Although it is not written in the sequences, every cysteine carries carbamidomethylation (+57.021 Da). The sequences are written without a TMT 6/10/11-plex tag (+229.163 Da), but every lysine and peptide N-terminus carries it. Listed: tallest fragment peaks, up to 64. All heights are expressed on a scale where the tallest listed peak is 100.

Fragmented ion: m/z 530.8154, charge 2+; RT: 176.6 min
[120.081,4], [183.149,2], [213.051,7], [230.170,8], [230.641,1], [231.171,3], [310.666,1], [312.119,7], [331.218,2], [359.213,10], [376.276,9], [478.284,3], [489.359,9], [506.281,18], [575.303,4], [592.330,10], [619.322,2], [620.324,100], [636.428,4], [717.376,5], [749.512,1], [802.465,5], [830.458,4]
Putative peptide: EFNPLVI (fairly confident, 95%)
Molecular formula: C48[13C]4H82N9[15N]O13; Calculated mass: 1059.6167 Da; Protein: Coagulation factor V (F5, P12259); Location: 1506-1512; Taxon: Homo sapiens; Precursor neutral mass: 1059.616 Da; Cleavage: one end was not made by the enzyme; Order taken from the database: V6-I7
Matched peaks: 120.081 -> F immonium, 230.170 -> whole tag, 231.171 -> y2, 331.218 -> a1, 359.213 -> b1, 478.284 -> a2, 506.281 -> b2, 592.330 -> a3, 620.324 -> b3, 717.376 -> b4, 802.465 -> a5, 830.458 -> b5

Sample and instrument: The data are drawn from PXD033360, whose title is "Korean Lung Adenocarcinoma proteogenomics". Taxon: Homo sapiens. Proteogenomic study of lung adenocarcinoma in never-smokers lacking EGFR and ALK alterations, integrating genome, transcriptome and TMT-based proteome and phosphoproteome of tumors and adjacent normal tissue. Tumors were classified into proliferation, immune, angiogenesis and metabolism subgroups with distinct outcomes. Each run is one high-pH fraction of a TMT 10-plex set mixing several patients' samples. Experimental condition: material: lung tissue; clinical group: never-smoker lung adenocarcinoma without EGFR or ALK alteration; extract: tryptic peptides, high-pH reversed-phase fraction, global proteome; fraction: 19. The digestion used trypsin. Setup: Q Exactive, HCD.